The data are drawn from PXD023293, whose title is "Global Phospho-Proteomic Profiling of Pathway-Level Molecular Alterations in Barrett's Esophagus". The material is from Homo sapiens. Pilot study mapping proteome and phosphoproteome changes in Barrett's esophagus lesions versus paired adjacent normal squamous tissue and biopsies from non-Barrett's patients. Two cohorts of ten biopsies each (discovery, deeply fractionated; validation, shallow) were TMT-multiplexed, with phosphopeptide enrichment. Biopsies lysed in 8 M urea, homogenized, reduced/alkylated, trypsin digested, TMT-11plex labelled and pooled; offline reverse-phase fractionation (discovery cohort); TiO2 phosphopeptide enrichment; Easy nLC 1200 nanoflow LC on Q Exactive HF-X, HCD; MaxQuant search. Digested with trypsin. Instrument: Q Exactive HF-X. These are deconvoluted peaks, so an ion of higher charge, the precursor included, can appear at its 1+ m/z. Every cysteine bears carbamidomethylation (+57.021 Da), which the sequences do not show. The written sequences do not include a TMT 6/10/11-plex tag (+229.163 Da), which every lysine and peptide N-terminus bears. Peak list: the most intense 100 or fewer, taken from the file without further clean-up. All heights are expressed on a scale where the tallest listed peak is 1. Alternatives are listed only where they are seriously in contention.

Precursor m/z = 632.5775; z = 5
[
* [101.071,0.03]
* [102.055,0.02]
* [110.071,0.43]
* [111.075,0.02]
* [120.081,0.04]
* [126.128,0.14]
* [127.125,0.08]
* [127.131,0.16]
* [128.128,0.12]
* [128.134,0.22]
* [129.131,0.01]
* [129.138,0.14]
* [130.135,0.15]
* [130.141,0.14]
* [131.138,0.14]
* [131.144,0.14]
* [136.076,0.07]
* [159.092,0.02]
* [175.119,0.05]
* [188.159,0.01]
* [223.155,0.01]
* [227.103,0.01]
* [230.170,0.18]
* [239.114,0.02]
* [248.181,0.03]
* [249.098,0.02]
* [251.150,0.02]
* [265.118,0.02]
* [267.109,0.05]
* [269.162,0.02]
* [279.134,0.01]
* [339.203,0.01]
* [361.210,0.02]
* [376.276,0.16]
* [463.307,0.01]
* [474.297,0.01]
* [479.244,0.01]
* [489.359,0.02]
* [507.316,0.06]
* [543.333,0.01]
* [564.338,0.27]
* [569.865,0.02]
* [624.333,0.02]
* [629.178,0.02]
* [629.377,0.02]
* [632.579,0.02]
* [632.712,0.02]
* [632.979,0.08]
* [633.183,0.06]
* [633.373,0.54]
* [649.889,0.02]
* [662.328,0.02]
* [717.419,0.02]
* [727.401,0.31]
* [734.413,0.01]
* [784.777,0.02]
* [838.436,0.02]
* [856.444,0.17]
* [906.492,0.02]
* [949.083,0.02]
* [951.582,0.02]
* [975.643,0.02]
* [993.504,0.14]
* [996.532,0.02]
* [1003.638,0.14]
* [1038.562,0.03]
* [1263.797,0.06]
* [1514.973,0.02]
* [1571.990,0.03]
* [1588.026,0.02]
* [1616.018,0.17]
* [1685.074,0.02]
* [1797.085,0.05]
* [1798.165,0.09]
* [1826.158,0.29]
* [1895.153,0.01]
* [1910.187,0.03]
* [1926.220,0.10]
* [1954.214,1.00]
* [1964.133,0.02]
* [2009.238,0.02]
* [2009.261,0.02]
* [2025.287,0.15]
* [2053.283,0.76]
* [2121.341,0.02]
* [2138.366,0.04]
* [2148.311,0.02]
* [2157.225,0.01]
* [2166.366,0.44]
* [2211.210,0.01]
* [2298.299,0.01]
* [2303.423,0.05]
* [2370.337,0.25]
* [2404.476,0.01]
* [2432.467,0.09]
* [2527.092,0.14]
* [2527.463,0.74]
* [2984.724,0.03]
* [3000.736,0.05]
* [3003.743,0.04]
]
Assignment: MITAKPGKTPIQVLHEYGMK
Match confidence: confident, 99%
Alternatives: none in contention
PTMs: only the fixed ones | Theoretical neutral mass: 3157.8531 Da | Matched intensity: 71% | Backbone bonds with an ion: 14 of 19 | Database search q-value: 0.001 | From protein: Interferon-inducible double-stranded RNA-dependent protein kinase activator A (PRKRA, O75569) | Order taken from the database: T3-K5, P6-K8, P10-I11
Labelled peaks: Imm-Q at 101.071, Imm-E at 102.055, Imm-H at 110.071, Imm-H isotope at 111.075, reporter at 126.128, reporter at 127.125, reporter at 127.131, reporter at 128.128, reporter at 128.134, reporter at 129.131, reporter at 129.138, reporter at 130.135, reporter at 130.141, reporter at 131.138, reporter at 131.144, Imm-Y at 136.076, internal-LH-CO at 223.155, cleaved tag at 230.170, internal-HE-CO at 239.114, internal-HE-H2O at 249.098, internal-LH at 251.150, internal-HE at 267.109, internal-PIQ at 339.203, b1 at 361.210, y1 at 376.276, b2 at 474.297, y2 at 507.316, y3 at 564.338, prec-NH3^5 at 629.178, prec-NH3^5 isotope at 629.377, prec^5 at 632.579, y4 at 727.401, y5-H2O at 838.436, y5 at 856.444, a5 at 975.643, y6 at 993.504, b5 at 1003.638, b8 at 1514.973, a9 at 1588.026, b9 at 1616.018, a11 at 1798.165, b11 at 1826.158, a12 at 1926.220, b12 at 1954.214, a13 at 2025.287, b13 at 2053.283, a14 at 2138.366, b14 at 2166.366, b15 at 2303.423, a16 at 2404.476, b16 at 2432.467